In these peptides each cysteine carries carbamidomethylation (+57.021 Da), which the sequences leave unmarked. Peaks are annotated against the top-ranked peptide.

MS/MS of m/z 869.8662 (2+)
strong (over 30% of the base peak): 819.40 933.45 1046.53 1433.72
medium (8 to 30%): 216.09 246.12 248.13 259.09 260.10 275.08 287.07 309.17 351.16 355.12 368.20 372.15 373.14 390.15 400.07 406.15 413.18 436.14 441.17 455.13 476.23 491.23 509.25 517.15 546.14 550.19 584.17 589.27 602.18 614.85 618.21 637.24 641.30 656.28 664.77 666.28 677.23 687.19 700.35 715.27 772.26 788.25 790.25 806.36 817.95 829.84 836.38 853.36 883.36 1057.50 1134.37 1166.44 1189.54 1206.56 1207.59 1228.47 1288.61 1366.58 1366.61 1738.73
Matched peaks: b2 = 259.09, b3-H2O = 355.12, b3 = 373.14, y4 = 476.23, y6-H2O = 700.35, y7 = 819.40, y8 = 933.45, y9 = 1046.53, y10-NH3 = 1189.54, y10 = 1206.56, y11 = 1366.61
Match: EENCCLNTELEEAK (0.99)
Modified residues: only the fixed ones | Elemental formula: C68H111N19O30S2 | Calculated monoisotopic mass: 1737.7186 Da | Backbone bonds with an ion: 7 of 13 | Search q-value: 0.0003 | From protein: Calcium-binding and coiled-coil domain-containing protein 1 (Calcoco1, Q8CGU1) | Location: 291-304 | Organism: Mus musculus | Observed mass: 1737.718 Da | Residues whose order the peaks leave open: T8-L10, E11-K14

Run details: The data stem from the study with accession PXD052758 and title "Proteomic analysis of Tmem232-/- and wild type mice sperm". Source species: Mus musculus. Digestion enzyme: trypsin. Source instrument: timsTOF Pro. Note that fragments of known charge are reported as if singly charged.